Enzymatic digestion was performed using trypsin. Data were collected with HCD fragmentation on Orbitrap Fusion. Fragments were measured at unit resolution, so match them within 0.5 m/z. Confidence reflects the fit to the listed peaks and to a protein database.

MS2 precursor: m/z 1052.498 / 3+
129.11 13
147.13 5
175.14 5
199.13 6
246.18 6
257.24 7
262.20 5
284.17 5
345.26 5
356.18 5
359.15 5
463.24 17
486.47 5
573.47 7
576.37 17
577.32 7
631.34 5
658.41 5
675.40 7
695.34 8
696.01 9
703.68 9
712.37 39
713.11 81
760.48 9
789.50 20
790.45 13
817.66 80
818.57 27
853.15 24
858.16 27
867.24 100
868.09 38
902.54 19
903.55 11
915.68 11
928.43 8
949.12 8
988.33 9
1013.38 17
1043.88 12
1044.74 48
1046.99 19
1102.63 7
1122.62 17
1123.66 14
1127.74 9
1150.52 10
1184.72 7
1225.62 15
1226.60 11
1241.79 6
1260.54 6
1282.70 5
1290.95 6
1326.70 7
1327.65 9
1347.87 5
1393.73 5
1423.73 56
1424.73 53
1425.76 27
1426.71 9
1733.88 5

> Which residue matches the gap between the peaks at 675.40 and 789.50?
Subtraction gives 114.10, which matches the residue mass of asparagine (N) (114.04).

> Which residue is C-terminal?
Arginine, symbol R.

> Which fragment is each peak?
b16++ (867.24), b15++ (817.66), y13+ (1423.73), y13+ isotope (1424.73), y13++ (712.37), b16-H2O++ (858.16), y7+ (789.50), y8+ (902.54), y4+ (463.24), y5+ (576.37), y10+ (1122.62), y11+ (1225.62), y10+ isotope (1123.66), y7+ isotope (790.45), b2++ (129.11), y8+ isotope (903.55), b17++ (915.68), y11+ isotope (1226.60), b21++ (1127.74), b13++ (695.34), y12+ (1326.70), b10+ (1102.63), b2+ (257.24), y6+ (675.40), y5+ isotope (577.32), b12+ (1260.54), b24++ (1290.95), y2+ (262.20), y6-NH3+ (658.41), y1+ (175.14), y3-NH3+ (359.15)

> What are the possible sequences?
#1 KKPSTDEQTSSAEEDVPTCGYLNVLSNSR, 99%

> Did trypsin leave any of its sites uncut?
Yes: after K1 (1 in all).